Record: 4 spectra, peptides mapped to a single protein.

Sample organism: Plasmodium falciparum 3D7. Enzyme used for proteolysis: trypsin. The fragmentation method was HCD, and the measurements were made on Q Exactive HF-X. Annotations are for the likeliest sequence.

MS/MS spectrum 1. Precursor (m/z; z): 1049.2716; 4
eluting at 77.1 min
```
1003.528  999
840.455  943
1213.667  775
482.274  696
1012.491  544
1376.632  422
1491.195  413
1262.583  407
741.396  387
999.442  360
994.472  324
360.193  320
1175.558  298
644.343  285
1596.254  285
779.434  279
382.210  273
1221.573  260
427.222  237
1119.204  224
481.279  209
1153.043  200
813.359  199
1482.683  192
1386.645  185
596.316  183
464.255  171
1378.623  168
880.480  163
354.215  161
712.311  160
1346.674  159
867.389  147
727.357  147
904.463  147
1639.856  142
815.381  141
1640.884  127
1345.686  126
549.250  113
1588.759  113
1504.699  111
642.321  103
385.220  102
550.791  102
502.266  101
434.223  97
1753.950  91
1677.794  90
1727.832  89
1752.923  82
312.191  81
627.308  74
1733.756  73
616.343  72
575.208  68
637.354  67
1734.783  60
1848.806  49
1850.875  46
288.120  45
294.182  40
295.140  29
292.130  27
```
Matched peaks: 385.220 y3 +HTK, 482.274 y4 +P, 596.316 y5 +N, 727.357 y6 +M, 1012.491 y9 +GDL, 1175.558 y10 +Y, 1262.583 y11 +S, 1376.632 y12 +N, 1504.699 y13 +K, 867.389 y15 2+ +ND, 1848.806 y16 +D, 1153.043 y21 2+, 1221.573 y22 2+ +H, 1491.195 y27 2+, 994.472 y27 3+, 1596.254 y29 2+ +PL, 360.193 b3 +VPY, 741.396 b7, 840.455 b8 +V, 1003.528 b9 +Y, 1213.667 b11 +PL, 1639.856 b15, 1752.923 b16 +I, 1345.686 b25 2+, 1677.794 b31 2+, 464.255 y4-H2O, 1482.683 y27-NH3 2+, 294.182 int. PLT-H2O, 312.191 int. PLT, 382.210 int. PNGI, 427.222 int. PLTD, 481.279 int. PNGIV, 637.354 int. PLPLTD, 642.321 int. PYPNGI, 644.343 int. PNGIVY
Interpretation: VPYPNGIVYPLPLTDIHNSLAADNDKNSYGDLMNPHTK
Est. probability: 99%

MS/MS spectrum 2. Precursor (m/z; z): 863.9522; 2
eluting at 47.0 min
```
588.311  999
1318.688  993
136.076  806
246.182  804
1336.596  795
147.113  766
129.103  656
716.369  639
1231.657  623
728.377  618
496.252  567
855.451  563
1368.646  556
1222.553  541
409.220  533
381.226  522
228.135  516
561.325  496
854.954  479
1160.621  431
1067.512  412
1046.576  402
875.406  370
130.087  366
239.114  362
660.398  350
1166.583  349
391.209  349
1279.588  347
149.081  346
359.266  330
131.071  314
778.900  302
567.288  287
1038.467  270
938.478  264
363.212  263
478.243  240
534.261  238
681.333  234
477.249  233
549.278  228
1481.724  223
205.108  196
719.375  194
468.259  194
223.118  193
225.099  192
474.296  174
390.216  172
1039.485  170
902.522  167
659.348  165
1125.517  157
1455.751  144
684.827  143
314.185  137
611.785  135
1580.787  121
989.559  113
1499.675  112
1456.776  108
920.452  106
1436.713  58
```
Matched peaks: 147.113 y1 +K, 246.182 y2 +V, 359.266 y3 +I, 474.296 y4 +D, 561.325 y5 +S, 660.398 y6 +V, 902.522 y8 +LE, 989.559 y9 +S, 1046.576 y10 +G, 1160.621 y11 +N, 1231.657 y12 +A, 1318.688 y13 +S, 1455.751 y14 +H, 728.377 y14 2+, 778.900 y15 2+ +T, 409.220 b4, 496.252 b5 +S, 567.288 b6 +A, 681.333 b7 +N, 938.478 b10 +GSL, 1067.512 b11 +E, 534.261 b11 2+, 1166.583 b12 +V, 1368.646 b14 +SD, 684.827 b14 2+, 1481.724 b15 +I, 1580.787 b16 +V, 129.103 y1-H2O, 130.087 y1-NH3, 719.375 y14-H2O 2+, 391.209 b4-H2O, 478.243 b5-H2O, 549.278 b6-H2O, 920.452 b10-H2O, 381.226 a4, 468.259 a5, 854.954 prec-H2O 2+, 225.099 int. HS, 239.114 int. TH, 855.451 prec-H2O 2+ iso1
Interpretation: GLTHSANGSLEVSDIVK
Est. probability: 99%

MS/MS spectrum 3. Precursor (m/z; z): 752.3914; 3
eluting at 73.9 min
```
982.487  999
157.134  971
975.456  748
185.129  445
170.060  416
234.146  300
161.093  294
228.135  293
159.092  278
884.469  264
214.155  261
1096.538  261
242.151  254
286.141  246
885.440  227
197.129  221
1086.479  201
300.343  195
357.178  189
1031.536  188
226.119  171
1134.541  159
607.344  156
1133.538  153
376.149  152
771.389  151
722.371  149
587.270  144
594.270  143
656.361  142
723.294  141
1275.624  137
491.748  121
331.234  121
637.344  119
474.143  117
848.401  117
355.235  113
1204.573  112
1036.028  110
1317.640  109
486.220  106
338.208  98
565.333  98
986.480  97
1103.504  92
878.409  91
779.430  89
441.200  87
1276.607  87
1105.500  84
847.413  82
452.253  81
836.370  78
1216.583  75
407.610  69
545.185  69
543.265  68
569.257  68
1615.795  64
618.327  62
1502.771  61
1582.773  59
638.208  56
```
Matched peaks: 331.234 y3 +AIK, 607.344 y5 +FE, 722.371 y6 +D, 885.440 y7 +Y, 982.487 y8 +P, 491.748 y8 2+, 1096.538 y9 +N, 1036.028 y17 2+, 185.129 b2 +AI, 656.361 b6, 771.389 b7 +D, 884.469 b8 +L, 1031.536 b9 +F, 637.344 b11 2+ +KN, 1582.773 y13-NH3, 157.134 a2, 376.149 int. PYD, 723.294 int. PYDFEA
Interpretation: AIDDKIDLFKNPYDFEAIK
Est. probability: 99%

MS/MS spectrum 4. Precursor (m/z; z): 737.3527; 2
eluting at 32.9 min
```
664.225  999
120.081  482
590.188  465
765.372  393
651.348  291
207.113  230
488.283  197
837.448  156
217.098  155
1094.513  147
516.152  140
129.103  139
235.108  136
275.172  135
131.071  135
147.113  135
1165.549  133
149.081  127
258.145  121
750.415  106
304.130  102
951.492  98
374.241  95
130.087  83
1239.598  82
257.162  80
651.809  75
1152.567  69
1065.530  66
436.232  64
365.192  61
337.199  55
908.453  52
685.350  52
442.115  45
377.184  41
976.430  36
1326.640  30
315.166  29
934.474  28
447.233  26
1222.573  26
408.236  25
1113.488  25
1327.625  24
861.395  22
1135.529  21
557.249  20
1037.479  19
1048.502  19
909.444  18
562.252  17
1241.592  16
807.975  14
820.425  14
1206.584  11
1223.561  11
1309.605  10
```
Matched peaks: 147.113 y1 +K, 275.172 y2 +Q, 374.241 y3 +V, 488.283 y4 +N, 651.348 y5 +Y, 750.415 y6 +V, 837.448 y7 +S, 951.492 y8 +N, 1065.530 y9 +N, 1152.567 y10 +S, 1239.598 y11 +S, 1326.640 y12 +S, 235.108 b2 +FS, 129.103 y1-H2O, 130.087 y1-NH3, 257.162 y2-H2O, 258.145 y2-NH3, 820.425 y7-NH3, 1048.502 y9-NH3, 1222.573 y11-NH3, 217.098 b2-H2O, 304.130 b3-H2O, 207.113 a2, 377.184 int. VYN, 120.081 Imm-F
Interpretation: FSSSNNSVYNVQK
Est. probability: 99%

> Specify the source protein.
Merozoite surface protein 1 (MSP1, Q8I0U8).